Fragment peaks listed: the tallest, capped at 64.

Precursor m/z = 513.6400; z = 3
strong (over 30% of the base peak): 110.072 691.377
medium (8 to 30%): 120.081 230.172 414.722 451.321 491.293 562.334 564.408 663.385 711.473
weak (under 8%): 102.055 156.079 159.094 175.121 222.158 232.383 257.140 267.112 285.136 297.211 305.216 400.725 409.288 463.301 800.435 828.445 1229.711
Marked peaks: 451.32 [y1 +K(+304.21)] | 564.41 [y2 +I] | 711.47 [y3 +F] | 491.29 [b1 +(+304.21)-W] | 562.33 [b2 +A] | 691.38 [b3 +E] | 828.45 [b4 +H] | 414.72 [b4²⁺] | 463.30 [a1] | 663.39 [a3] | 257.14 [int HF-CO] | 267.11 [int EH] | 285.14 [int HF] | 102.06 [immonium E] | 110.07 [immonium H] | 120.08 [immonium F] | 159.09 [immonium W] | 305.22 [whole tag]
Peptide candidates:
1. (+304.21)-WAEHFIK(+304.21) (near certain)
PTMs: a TMTpro tag on the N-terminus and a TMTpro tag on K7; Calculated mass: 1537.8902 Da; Bond coverage: 6 of 6; Taxon: Mus musculus

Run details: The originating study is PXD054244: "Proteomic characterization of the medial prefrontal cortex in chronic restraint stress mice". Sample source (organism): Mus musculus. For digestion, trypsin was used. MS used: Orbitrap Fusion Lumos.